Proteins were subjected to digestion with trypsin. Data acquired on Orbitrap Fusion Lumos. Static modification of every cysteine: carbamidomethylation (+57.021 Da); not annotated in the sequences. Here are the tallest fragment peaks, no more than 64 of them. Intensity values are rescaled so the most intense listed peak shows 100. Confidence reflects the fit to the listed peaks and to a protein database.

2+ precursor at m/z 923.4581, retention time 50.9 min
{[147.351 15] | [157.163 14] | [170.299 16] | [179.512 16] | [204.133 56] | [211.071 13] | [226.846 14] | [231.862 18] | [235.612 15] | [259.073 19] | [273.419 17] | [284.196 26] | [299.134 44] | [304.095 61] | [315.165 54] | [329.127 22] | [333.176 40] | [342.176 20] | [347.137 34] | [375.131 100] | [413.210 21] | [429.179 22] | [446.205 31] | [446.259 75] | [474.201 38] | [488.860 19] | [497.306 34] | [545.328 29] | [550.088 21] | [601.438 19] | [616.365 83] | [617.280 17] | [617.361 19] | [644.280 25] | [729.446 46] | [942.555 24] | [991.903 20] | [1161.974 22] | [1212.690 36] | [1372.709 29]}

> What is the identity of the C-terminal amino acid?
Lysine, K.

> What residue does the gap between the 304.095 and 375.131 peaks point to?
The gap equals 71.036 and corresponds to alanine (A), which has a residue mass of 71.037.

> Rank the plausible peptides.
N[Deamidated]GMAVCAAQNVIAVIEGK, highly likely, 95%

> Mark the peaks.
y(2) 204.133 | int. VIA 284.196 | b(3) 304.095 | y(3)-H2O 315.165 | y(3) 333.176 | int. QNV 342.176 | a(4) 347.137 | b(4) 375.131 | int. AQNV 413.210 | a(5) 446.205 | y(4) 446.259 | b(5) 474.201 | y(5) 545.328 | y(6) 616.365 | y(7) 729.446 | y(9) 942.555 | y(12) 1212.690 | y(13) 1372.709